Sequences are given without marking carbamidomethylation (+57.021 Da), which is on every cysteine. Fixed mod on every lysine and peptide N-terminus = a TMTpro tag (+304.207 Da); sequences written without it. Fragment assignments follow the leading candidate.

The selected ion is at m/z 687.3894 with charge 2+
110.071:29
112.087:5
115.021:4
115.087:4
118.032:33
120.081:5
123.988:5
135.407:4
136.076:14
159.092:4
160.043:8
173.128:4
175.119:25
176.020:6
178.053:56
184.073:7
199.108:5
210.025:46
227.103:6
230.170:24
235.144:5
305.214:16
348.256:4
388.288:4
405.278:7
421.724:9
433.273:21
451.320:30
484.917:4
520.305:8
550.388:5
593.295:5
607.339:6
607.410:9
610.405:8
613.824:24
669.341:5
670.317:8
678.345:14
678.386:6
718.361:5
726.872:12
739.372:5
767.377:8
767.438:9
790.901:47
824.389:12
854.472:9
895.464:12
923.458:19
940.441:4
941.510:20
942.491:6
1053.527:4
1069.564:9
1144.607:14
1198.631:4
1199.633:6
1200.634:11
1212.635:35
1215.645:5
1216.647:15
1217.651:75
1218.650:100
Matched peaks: 451.320: y1 +K, 550.388: y2 +V, 607.410: y3 +G, 767.438: y4 +C, 854.472: y5 +S, 941.510: y6 +S, 433.273: b1 +Q, 520.305: b2 +S, 607.339: b3 +S, 824.389: b5 +CG, 923.458: b6 +V, 405.278: a1, 895.464: a6, 678.386: p-H2O²⁺, 305.214: intact tag
Peptide call: QSSCGVK (confident, 99%)
Modified residues: only the fixed ones; Molecular formula: C45[13C]14H102N12[15N]4O18S; Precursor mass error: +0.9 ppm; Backbone bonds with an ion: 6 of 6; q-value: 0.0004; Source protein: C2 domain-containing protein 5 (C2cd5, Q7TPS5); Location: 139-145; Protein's organism: Mus musculus; Residues whose order the peaks leave open: none

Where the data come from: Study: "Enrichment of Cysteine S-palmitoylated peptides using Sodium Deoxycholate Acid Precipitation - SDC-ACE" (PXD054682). The study covers Acyrthosiphon pisum and Mus musculus. Sample details: material: tissue membrane protein fraction (pooled TMT mix of six tissues); tmt channels: kidney, heart, brain, liver, brown adipose tissue, white adipose tissue (2 replicates each), tissue mixture; extract: SDC-ACE enriched de-palmitoylated peptides; method: TMTpro labelling, high pH RP fractionation, Orbitrap Exploris 480, HCD; fraction: high pH fraction 04. The protease used was trypsin. How were the ions fragmented? By HCD.